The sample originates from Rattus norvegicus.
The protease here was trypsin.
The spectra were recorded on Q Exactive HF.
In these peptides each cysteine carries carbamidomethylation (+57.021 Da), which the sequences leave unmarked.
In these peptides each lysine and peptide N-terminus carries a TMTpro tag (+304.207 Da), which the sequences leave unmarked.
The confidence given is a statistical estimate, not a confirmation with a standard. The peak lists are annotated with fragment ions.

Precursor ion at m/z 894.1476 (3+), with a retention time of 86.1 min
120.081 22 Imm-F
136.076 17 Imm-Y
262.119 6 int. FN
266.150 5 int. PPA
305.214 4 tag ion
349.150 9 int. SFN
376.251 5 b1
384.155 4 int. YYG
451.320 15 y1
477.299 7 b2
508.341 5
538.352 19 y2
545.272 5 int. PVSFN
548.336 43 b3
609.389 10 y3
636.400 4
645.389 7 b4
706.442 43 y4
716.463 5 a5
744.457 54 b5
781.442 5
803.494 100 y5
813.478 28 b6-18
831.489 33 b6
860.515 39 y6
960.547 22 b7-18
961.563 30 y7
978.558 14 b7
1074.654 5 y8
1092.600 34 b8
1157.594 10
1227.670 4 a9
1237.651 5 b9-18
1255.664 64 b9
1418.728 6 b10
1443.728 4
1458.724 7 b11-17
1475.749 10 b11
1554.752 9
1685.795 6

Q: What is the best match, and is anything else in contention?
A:
1. ATAPVSFNYYGMITGPPASK	99%

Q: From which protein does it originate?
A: BRO1 domain-containing protein BROX (Brox, Q4V8K5), residues 12 to 31.

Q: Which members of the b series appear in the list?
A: b1, b2, b3, b4, b5, b6, b7, b8, b9, b10 and b11.

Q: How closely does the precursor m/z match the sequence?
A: A theoretical m/z of 894.1482 puts the error at -0.7 ppm.